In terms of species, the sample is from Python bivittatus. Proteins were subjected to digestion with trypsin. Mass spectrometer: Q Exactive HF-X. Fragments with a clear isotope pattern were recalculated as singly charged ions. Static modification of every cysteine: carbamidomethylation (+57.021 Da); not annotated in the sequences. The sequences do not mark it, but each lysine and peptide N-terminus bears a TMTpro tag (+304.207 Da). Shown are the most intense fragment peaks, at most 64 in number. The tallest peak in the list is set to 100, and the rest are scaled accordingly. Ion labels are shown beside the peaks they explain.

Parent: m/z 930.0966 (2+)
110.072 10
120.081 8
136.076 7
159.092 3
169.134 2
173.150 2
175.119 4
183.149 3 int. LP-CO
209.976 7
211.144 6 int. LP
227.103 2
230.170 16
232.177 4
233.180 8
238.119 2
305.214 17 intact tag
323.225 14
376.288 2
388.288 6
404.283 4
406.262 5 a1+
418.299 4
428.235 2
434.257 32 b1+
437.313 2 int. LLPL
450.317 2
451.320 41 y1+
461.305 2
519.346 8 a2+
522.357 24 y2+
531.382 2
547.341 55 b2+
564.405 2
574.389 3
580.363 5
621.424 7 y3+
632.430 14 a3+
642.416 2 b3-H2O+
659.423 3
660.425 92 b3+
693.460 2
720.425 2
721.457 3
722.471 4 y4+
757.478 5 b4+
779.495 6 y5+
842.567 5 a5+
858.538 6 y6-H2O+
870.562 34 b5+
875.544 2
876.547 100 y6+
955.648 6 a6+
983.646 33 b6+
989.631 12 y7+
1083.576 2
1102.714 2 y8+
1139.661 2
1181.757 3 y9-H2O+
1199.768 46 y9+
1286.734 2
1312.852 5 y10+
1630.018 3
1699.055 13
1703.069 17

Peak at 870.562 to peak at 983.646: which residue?
The residue mass of leucine or isoleucine (L/I) is 113.084, which matches the gap of 113.084.

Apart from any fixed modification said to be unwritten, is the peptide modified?
No, there is none to report.

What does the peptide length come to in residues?
Peptide length = 12 residues.

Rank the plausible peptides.
ELLPLLPGTVAK (99%)

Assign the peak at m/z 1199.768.
Identity of m/z 1199.768: y9+ - the last 9 residues (PLLPGTVAK), charge 1+.

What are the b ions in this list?
b1, b2, b3, b4, b5 and b6.